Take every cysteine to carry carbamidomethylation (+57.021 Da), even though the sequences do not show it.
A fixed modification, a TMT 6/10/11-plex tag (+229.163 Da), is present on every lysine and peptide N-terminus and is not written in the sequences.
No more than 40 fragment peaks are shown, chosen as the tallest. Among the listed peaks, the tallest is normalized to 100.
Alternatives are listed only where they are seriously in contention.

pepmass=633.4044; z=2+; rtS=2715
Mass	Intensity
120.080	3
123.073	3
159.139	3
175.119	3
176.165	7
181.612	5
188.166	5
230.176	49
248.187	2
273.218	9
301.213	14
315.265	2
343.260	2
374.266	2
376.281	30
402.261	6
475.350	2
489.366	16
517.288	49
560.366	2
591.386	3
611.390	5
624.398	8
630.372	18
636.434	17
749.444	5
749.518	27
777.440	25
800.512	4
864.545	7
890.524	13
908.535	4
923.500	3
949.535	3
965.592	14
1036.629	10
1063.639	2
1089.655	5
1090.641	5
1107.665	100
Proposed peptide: ATDLFLK (almost certain, 99%)
PTMs: only the fixed ones
Elemental formula: C54[13C]8H102N10[15N]2O15
Monoisotopic mass: 1264.7797 Da
Mass error: +11.5 ppm
Cleavages seen: 6 of 6
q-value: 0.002
Taxon: Escherichia coli
Stretches of unproven order: none
Peak annotations:
- 120.080: immonium F
- 273.218: a1
- 301.213: b1
- 374.266: a2
- 376.281: y1
- 402.261: b2
- 489.366: y2
- 517.288: b3
- 624.398: prec-H2O++
- 630.372: b4
- 636.434: y3
- 749.444: a5
- 749.518: y4
- 777.440: b5
- 864.545: y5
- 890.524: b6
- 965.592: y6

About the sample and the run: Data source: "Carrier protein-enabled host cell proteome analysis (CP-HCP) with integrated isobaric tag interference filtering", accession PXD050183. Organism of origin: Escherichia coli. Sample conditions: strain: DH5-alpha; material: cell lysate digest; medium: LB broth. Digestion was done with trypsin. Tandem mass spectra were obtained on Orbitrap Fusion by means of HCD fragmentation.